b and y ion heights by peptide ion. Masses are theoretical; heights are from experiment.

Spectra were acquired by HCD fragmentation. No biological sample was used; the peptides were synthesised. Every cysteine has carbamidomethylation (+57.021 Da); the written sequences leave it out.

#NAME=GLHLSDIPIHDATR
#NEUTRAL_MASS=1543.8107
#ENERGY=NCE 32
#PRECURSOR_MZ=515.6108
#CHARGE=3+
mz:599.2896, height:100, assignment:y5
mz:809.4265, height:81, assignment:y7
mz:300.1484, height:81, assignment:y5²⁺
mz:405.2169, height:79, assignment:y7²⁺
mz:308.1717, height:62, assignment:b3
mz:462.2307, height:61, assignment:y4
mz:736.3988, height:43, assignment:b7
mz:623.3148, height:41, assignment:b6
mz:461.7589, height:31, assignment:y8²⁺
mz:347.2037, height:29, assignment:y3
mz:712.3737, height:29, assignment:y6
mz:562.7884, height:22, assignment:y10²⁺
mz:619.3304, height:19, assignment:y11²⁺
mz:421.2558, height:14, assignment:b4
mz:175.1190, height:13, assignment:y1
mz:356.6905, height:8, assignment:y6²⁺
mz:687.8599, height:6, assignment:y12²⁺
mz:1124.5695, height:6, assignment:y10
mz:946.5356, height:6, assignment:b9
mz:508.2878, height:4, assignment:b5
mz:417.2294, height:3, assignment:b8²⁺
mz:833.4516, height:3, assignment:b8
mz:276.1666, height:3, assignment:y2
mz:519.2723, height:3, assignment:y9²⁺
mz:922.5105, height:3, assignment:y8
mz:171.1128, height:3, assignment:b2
mz:1037.5375, height:2, assignment:y9
mz:599.8144, height:2, assignment:b11²⁺
mz:635.3329, height:2, assignment:b12²⁺

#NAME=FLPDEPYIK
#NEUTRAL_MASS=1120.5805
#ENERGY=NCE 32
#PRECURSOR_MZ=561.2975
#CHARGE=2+
mz:431.2213, height:100, assignment:y7²⁺
mz:861.4352, height:88, assignment:y7
mz:520.3130, height:41, assignment:y4
mz:764.3825, height:33, assignment:y6
mz:649.3555, height:21, assignment:y5
mz:261.1598, height:14, assignment:b2
mz:147.1128, height:11, assignment:y1
mz:260.1969, height:7, assignment:y2
mz:423.2602, height:3, assignment:y3
mz:487.7633, height:1, assignment:y8²⁺
mz:974.5193, height:1, assignment:y8

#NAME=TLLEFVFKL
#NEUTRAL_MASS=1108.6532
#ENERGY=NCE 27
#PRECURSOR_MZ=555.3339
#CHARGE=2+
mz:895.5287, height:100, assignment:y7
mz:132.1019, height:96, assignment:y1
mz:215.1390, height:87, assignment:b2
mz:260.1969, height:39, assignment:y2
mz:782.4447, height:38, assignment:y6
mz:978.5659, height:32, assignment:b8
mz:653.4021, height:25, assignment:y5
mz:407.2653, height:19, assignment:y3
mz:328.2231, height:17, assignment:b3

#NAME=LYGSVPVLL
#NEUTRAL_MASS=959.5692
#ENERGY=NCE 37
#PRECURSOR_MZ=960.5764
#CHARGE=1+
mz:277.1547, height:100, assignment:b2
mz:245.1860, height:97, assignment:y2
mz:441.3072, height:39, assignment:y4
mz:334.1761, height:38, assignment:b3
mz:421.2082, height:15, assignment:b4
mz:344.2544, height:6, assignment:y3
mz:617.3293, height:3, assignment:b6
mz:132.1019, height:2, assignment:y1
mz:520.2766, height:2, assignment:b5

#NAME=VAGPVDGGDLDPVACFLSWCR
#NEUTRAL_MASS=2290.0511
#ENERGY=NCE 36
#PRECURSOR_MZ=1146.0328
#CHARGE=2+
mz:1295.6024, height:100, assignment:y10
mz:608.2609, height:26, assignment:y4
mz:1099.4812, height:24, assignment:y8
mz:1028.4441, height:16, assignment:y7
mz:1410.6293, height:14, assignment:y11
mz:175.1190, height:14, assignment:y1
mz:868.4134, height:13, assignment:y6
mz:325.1870, height:12, assignment:b4
mz:335.1496, height:9, assignment:y2
mz:521.2289, height:8, assignment:y3
mz:721.3450, height:8, assignment:y5
mz:228.1343, height:6, assignment:b3
mz:1523.7134, height:6, assignment:y12
mz:1867.8102, height:5, assignment:y16
mz:1752.7832, height:4, assignment:y15
mz:171.1128, height:4, assignment:b2
mz:1198.5496, height:3, assignment:y9
mz:1638.7404, height:2, assignment:y13
mz:768.3522, height:2, assignment:b9

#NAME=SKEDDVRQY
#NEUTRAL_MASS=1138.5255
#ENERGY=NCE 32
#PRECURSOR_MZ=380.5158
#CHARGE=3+
mz:466.2408, height:100, assignment:y3
mz:575.2308, height:61, assignment:b5
mz:216.1343, height:45, assignment:b2
mz:182.0812, height:27, assignment:y1
mz:345.1768, height:27, assignment:b3
mz:460.2038, height:27, assignment:b4
mz:565.3093, height:19, assignment:y4
mz:288.1190, height:7, assignment:b5²⁺
mz:415.7038, height:6, assignment:b7²⁺
mz:830.4003, height:5, assignment:b7

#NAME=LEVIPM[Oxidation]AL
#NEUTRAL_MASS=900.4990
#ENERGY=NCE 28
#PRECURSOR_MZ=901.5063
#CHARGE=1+
mz:447.2272, height:100, assignment:y4
mz:342.2024, height:15, assignment:b3
mz:243.1339, height:7, assignment:b2
mz:560.3112, height:4, assignment:y5
mz:350.1744, height:3, assignment:y3
mz:455.2864, height:2, assignment:b4
mz:770.4117, height:2, assignment:b7
mz:699.3746, height:1, assignment:b6
mz:552.3392, height:1, assignment:b5
mz:659.3796, height:1, assignment:y6
mz:203.1390, height:1, assignment:y2

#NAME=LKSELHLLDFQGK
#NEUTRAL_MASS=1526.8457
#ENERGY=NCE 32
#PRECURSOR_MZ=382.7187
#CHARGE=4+
mz:204.1343, height:100, assignment:y2
mz:147.1128, height:64, assignment:y1
mz:354.7056, height:56, assignment:b6²⁺
mz:708.4039, height:49, assignment:b6
mz:479.2613, height:41, assignment:y4
mz:242.1863, height:25, assignment:b2
mz:332.1928, height:22, assignment:y3
mz:411.2476, height:21, assignment:b7²⁺
mz:525.3031, height:19, assignment:b9²⁺
mz:821.4880, height:16, assignment:b7
mz:286.1761, height:11, assignment:b5²⁺
mz:571.3450, height:10, assignment:b5
mz:458.2609, height:5, assignment:b4
mz:329.2183, height:5, assignment:b3
mz:467.7896, height:5, assignment:b8²⁺
mz:240.1343, height:5, assignment:y4²⁺
mz:1049.5990, height:4, assignment:b9
mz:820.4564, height:3, assignment:y7